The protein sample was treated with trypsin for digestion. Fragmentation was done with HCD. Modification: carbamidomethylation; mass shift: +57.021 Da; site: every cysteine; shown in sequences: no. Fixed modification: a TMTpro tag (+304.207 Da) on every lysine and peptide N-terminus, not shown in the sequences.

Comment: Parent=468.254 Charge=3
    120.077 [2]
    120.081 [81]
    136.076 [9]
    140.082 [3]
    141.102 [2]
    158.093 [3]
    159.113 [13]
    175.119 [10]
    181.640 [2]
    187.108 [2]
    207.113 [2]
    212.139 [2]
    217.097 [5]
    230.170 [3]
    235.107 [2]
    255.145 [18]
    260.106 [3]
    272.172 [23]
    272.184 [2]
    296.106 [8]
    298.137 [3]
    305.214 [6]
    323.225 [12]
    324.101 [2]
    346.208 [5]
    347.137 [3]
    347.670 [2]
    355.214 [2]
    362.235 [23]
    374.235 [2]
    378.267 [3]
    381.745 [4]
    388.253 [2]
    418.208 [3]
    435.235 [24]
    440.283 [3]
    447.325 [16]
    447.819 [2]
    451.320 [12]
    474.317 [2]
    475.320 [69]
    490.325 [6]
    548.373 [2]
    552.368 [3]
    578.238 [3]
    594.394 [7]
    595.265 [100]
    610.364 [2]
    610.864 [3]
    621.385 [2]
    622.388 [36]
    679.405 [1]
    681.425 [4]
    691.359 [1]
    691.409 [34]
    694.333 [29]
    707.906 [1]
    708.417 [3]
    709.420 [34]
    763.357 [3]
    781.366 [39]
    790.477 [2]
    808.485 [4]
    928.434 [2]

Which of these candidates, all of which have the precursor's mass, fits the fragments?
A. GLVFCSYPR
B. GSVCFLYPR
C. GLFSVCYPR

Best fit: C
Matched b and y ions stand at 6 for A, 4 for B and 14 for C.

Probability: 99%
Peak assignments: 120.081 = imm F | 136.076 = imm Y | 158.093 = y1-NH3 | 159.113 = internal SV-CO | 175.119 = y1 | 187.108 = internal SV | 207.113 = internal FS-CO | 217.097 = internal FS-H2O | 235.107 = internal FS | 255.145 = y2-NH3 | 260.106 = internal VC | 272.172 = y2 | 296.106 = internal CY-CO | 298.137 = y4 2+ | 305.214 = intact tag | 324.101 = internal CY | 347.137 = internal SVC | 347.670 = y5 2+ | 362.235 = b1 | 418.208 = y3-NH3 | 435.235 = y3 | 447.325 = a2 | 475.320 = b2 | 578.238 = y4-NH3 | 594.394 = a3 | 595.265 = y4 | 622.388 = b3 | 681.425 = a4 | 691.409 = b4-H2O | 694.333 = y5 | 709.420 = b4 | 763.357 = y6-H2O | 781.366 = y6 | 790.477 = b5-H2O | 808.485 = b5 | 928.434 = y7